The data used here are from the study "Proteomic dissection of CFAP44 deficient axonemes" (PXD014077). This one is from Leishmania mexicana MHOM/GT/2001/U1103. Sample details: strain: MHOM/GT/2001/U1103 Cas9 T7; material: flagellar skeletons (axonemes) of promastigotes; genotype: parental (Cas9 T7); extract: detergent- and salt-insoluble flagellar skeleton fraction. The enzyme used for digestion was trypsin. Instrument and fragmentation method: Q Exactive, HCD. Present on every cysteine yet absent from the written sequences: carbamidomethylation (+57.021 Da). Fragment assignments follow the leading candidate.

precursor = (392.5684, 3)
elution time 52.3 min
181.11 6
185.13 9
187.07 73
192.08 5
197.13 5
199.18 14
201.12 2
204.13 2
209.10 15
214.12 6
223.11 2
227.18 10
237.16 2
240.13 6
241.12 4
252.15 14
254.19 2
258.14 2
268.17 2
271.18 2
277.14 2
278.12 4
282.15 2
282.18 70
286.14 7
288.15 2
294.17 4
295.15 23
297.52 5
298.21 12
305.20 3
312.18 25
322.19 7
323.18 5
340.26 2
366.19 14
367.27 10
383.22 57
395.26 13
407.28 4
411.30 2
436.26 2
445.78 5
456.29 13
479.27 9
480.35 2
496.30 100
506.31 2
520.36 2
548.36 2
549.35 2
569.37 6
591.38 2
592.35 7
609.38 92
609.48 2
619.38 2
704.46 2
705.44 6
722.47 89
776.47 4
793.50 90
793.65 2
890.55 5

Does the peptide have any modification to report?
None to report.

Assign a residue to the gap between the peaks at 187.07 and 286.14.
The difference is 99.07, which corresponds to valine (V), residue mass 99.07.

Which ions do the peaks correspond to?
312.18 y2 +HR; 383.22 y3 +A; 496.30 y4 +L; 609.38 y5 +L; 305.20 y5^2+; 722.47 y6 +L; 793.50 y7 +A; 890.55 y8 +P; 445.78 y8^2+; 297.52 y8^3+; 187.07 b2 +DA; 286.14 b3 +V; 294.17 y2-H2O; 295.15 y2-NH3; 366.19 y3-NH3; 479.27 y4-NH3; 705.44 y6-NH3; 776.47 y7-NH3; 258.14 a3; 181.11 int. AH-CO; 185.13 int. AL; 197.13 int. VP; 199.18 int. LL-CO; 209.10 int. AH; 227.18 int. LL; 268.17 int. AVP; 282.18 int. PAL; 298.21 int. ALL; 322.19 int. LAH; 340.26 int. LLL; 395.26 int. PALL; 411.30 int. ALLL

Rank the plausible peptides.
DAVPALLLAHR
ID confidence: firm